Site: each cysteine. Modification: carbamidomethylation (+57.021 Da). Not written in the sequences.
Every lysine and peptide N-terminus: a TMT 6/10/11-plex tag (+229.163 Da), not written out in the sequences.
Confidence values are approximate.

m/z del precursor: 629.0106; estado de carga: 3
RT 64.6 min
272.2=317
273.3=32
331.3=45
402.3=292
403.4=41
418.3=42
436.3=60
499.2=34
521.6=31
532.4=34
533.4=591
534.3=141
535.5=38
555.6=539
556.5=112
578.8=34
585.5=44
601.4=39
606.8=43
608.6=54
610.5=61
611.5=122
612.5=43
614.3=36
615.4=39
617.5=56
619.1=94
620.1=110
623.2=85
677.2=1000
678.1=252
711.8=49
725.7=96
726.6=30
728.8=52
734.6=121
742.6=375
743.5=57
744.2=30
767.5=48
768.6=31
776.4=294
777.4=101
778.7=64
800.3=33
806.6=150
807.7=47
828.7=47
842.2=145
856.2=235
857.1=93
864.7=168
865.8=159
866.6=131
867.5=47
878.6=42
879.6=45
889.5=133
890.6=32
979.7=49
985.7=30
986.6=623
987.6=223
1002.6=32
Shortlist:
1) GMN(+0.98)GGEIIVRPEAGVR - 95%
Modified residues: deamidation on N3 | Observed mass: 1884.010 Da
Assignments:
272.2=317 unknown
273.3=32 unknown
331.3=45 y3
402.3=292 y4
403.4=41 y4 iso1
418.3=42 b2
436.3=60 unknown
499.2=34 unknown
521.6=31 unknown
532.4=34 unknown
533.4=591 b3
534.3=141 b3 iso1
535.5=38 unknown
555.6=539 y10++
556.5=112 unknown
578.8=34 unknown
585.5=44 unknown
601.4=39 unknown
606.8=43 unknown
608.6=54 unknown
610.5=61 y6-H2O
611.5=122 unknown
612.5=43 unknown
614.3=36 unknown
615.4=39 unknown
617.5=56 unknown
619.1=94 unknown
620.1=110 y11++
623.2=85 p-H2O+++
677.2=1000 y13++
678.1=252 unknown
711.8=49 unknown
725.7=96 y14-H2O++
726.6=30 unknown
728.8=52 unknown
734.6=121 y14++
742.6=375 b12++
743.5=57 unknown
744.2=30 unknown
767.5=48 y7-NH3
768.6=31 y7-NH3 iso1
776.4=294 b6
777.4=101 b6 iso1
778.7=64 unknown
800.3=33 unknown
806.6=150 b14++
807.7=47 unknown
828.7=47 unknown
842.2=145 unknown
856.2=235 b15++
857.1=93 unknown
864.7=168 unknown
865.8=159 unknown
866.6=131 unknown
867.5=47 unknown
878.6=42 unknown
879.6=45 unknown
889.5=133 b7
890.6=32 b7 iso1
979.7=49 unknown
985.7=30 unknown
986.6=623 unknown
987.6=223 unknown
1002.6=32 b8

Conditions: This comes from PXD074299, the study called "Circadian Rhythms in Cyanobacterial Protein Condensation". Species of origin: Synechococcus elongatus PCC 7942 = FACHB-805. The sample: strain: PCC 7942; time: dawn; extract: insoluble pellet fraction. The protease used was trypsin. For these measurements the instrument was Orbitrap Fusion Lumos and fragmentation was done by CID. Low-resolution MS/MS; allow 0.5 m/z on fragment masses.